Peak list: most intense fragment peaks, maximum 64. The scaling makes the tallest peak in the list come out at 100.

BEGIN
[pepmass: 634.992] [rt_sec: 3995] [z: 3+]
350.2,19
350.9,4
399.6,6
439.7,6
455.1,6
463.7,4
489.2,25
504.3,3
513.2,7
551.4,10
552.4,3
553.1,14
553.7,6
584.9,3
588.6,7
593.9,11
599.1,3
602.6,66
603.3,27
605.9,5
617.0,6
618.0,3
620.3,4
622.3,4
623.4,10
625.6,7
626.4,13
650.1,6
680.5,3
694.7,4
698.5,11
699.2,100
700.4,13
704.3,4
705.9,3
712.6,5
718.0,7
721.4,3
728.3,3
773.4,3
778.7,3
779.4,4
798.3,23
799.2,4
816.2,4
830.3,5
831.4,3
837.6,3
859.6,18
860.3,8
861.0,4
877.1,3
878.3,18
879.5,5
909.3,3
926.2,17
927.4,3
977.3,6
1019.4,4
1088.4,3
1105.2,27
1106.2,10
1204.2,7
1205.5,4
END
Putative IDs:
- NASTFEEVVQVPSAYQK(+6.02) (high, 99%)
Modified residues: a heavy SILAC label on K17
Elemental formula: C78[13C]6H129N21O29
Calculated monoisotopic mass: 1901.9466 Da
Explained intensity: 63%
Bond coverage: 7 of 16
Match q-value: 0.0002
Protein match: Src substrate cortactin (Cttn, Q60598)
Residues: 320-336
Ion assignments: 350.2 [y6²⁺], 439.7 [b8²⁺], 463.7 [y8²⁺], 489.2 [b9²⁺], 513.2 [y9²⁺], 553.1 [b10²⁺], 593.9 [b11-H2O²⁺], 602.6 [b11²⁺], 650.1 [b6], 699.2 [y6], 700.4 [y6 iso1], 779.4 [b7], 798.3 [y7], 799.2 [y7 iso1], 859.6 [y15²⁺], 878.3 [b8], 879.5 [b8 iso1], 926.2 [y8], 977.3 [b9], 1105.2 [b10], 1106.2 [b10 iso1]

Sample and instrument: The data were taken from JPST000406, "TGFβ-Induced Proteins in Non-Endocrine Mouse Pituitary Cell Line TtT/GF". Source species: Mus musculus. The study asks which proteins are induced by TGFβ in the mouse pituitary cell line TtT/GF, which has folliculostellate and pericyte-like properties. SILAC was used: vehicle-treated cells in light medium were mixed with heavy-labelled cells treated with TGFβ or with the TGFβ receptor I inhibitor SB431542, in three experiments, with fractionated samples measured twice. Sample details: strain: TtT/GF; material: cultured cells; silac mix: vehicle (light) and SB431542 TGFβ receptor I inhibitor (heavy); fraction: fraction 4. Proteolytic enzyme: trypsin. MS used: LTQ Orbitrap. Fragments were measured at unit resolution, so match them within 0.5 m/z.